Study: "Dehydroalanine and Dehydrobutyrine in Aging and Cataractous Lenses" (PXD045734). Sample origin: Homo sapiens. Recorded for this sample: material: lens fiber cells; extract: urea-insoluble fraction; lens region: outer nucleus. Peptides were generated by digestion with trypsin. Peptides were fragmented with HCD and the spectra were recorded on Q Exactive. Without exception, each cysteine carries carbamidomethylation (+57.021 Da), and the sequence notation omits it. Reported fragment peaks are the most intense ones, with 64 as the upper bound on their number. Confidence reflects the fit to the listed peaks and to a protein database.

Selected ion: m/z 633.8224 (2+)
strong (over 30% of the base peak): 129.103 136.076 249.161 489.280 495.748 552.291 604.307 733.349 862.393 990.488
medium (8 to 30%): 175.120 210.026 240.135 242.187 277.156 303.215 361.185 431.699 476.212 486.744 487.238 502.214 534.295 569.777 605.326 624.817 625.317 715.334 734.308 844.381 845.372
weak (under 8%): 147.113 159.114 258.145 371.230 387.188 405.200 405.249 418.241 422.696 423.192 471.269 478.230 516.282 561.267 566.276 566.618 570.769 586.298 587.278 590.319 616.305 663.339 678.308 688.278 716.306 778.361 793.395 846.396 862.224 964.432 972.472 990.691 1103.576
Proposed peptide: YLKEEDAN(+0.98)RK, 99%
Intensity explained: 87%
Protein match: Cell adhesion molecule 2 (CADM2, Q8N3J6)
Residues: 171-180
Protein's organism: Homo sapiens
Measured neutral mass: 1265.630 Da
Residues the ladder does not order: none
Ions assigned: 129.103 (y1-H2O); 136.076 (Imm-Y); 147.113 (y1); 240.135 (internal KE-H2O); 242.187 (internal LK); 249.161 (a2); 258.145 (internal KE); 277.156 (b2); 303.215 (y2); 371.230 (internal LKE); 387.188 (internal KEE); 405.249 (b3); 418.241 (y3); 422.696 (y7-H2O(2+)); 431.699 (y7(2+)); 471.269 (y4-H2O); 486.744 (y8-H2O(2+)); 487.238 (y8-NH3(2+)); 489.280 (y4); 495.748 (y8(2+)); 502.214 (internal KEED); 516.282 (b4-H2O); 534.295 (b4); 552.291 (y9(2+)); 586.298 (y5-H2O); 587.278 (y5-NH3); 604.307 (y5); 624.817 (precursor-H2O(2+)); 625.317 (precursor-H2O(2+) isotope); 663.339 (b5); 715.334 (y6-H2O); 733.349 (y6); 778.361 (b6); 844.381 (y7-H2O); 845.372 (y7-NH3); 862.393 (y7); 964.432 (b8); 972.472 (y8-H2O); 990.488 (y8); 1103.576 (y9)